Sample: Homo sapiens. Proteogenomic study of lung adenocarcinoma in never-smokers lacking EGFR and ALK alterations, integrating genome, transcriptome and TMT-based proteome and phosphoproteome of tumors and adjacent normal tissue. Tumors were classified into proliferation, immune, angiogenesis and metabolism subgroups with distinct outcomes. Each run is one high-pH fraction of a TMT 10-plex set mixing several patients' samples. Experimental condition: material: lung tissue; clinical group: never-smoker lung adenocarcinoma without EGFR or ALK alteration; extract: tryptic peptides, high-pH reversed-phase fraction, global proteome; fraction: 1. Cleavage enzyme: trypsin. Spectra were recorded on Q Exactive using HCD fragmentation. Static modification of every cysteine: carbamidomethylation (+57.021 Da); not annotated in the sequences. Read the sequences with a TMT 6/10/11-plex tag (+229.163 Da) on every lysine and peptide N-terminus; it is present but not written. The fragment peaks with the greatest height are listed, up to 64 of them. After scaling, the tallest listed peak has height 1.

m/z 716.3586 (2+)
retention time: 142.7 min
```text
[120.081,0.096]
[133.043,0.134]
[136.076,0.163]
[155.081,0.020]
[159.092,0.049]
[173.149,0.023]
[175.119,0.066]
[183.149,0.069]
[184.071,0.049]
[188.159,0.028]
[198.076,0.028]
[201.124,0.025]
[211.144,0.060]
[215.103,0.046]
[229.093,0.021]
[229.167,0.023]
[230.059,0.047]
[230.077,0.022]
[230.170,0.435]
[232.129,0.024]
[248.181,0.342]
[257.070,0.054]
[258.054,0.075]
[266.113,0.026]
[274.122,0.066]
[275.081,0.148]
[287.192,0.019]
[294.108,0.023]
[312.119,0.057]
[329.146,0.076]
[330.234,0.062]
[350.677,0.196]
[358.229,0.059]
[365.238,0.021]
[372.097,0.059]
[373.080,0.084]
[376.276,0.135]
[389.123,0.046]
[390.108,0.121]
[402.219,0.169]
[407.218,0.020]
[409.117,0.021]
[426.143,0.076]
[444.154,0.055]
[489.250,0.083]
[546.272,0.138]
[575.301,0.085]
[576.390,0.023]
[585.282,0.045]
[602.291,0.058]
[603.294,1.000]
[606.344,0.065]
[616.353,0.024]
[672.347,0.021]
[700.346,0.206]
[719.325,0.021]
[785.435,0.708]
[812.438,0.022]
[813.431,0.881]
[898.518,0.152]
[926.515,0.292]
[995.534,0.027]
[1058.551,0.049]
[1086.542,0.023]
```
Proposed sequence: GDSGGPLLCNNV (prob. 0.99)
Modified residues: only the fixed ones; Mass error: -0.0 ppm; Intensity explained: 68%; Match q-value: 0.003; Source protein: Cathepsin G (CTSG, P08311); Location: 199-210; Precursor neutral mass: 1430.703 Da; Cleavage: one end was not made by the enzyme
Ion assignments: b5 603.294, b7 813.431, a7 785.435, whole tag 230.170, b8 926.515, b6 700.346, b2 402.219, a8 898.518, internal CN 275.081, b4 546.272, imm(C(cam)) 133.043, a5 575.301, b3 489.250, y3-NH3 329.146, internal PL-CO 183.149, internal LC 274.122, internal PL 211.144, a9 1058.551, y2-NH3 215.103, internal CNN 389.123, b5-H2O 585.282, y2 232.129, b9 1086.542, internal NN 229.093, a6 672.347, internal GP 155.081, b1 287.192